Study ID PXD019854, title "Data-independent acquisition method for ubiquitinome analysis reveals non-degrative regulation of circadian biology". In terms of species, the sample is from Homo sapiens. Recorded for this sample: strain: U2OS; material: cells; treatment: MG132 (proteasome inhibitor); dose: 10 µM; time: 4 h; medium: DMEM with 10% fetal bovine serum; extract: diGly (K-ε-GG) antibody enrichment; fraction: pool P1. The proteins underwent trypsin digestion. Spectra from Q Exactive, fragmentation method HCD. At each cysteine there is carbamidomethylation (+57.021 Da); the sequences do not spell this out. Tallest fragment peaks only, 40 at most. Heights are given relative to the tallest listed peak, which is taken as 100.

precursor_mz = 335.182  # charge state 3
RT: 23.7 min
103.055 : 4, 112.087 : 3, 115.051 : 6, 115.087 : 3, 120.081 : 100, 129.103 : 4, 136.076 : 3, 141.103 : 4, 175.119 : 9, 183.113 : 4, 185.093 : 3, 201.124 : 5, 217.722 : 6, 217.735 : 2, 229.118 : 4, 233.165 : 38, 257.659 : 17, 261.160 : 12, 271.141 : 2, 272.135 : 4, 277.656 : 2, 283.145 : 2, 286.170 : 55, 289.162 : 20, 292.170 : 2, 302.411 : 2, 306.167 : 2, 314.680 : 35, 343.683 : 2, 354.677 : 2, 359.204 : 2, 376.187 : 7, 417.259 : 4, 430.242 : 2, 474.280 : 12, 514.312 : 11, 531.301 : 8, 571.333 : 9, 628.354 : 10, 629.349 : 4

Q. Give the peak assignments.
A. {"112.09": "imm. R-NH3", "120.08": "imm. F", "175.12": "y1", "201.12": "LD-CO internal", "229.12": "LD internal", "233.17": "a2", "261.16": "b2", "272.14": "y2-NH3", "289.16": "y2", "306.17": "y4-NH3²⁺", "314.68": "y4²⁺", "376.19": "b3", "531.30": "y3", "628.35": "y4"}

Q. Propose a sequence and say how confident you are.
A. FLDPK(gg)NR (confidence 0.99)

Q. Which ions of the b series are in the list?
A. b2 and b3.

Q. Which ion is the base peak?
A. m/z 120.081 is due to imm. F, that is, the immonium ion of phenylalanine.

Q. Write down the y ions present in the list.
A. y1, y2, y3 and y4.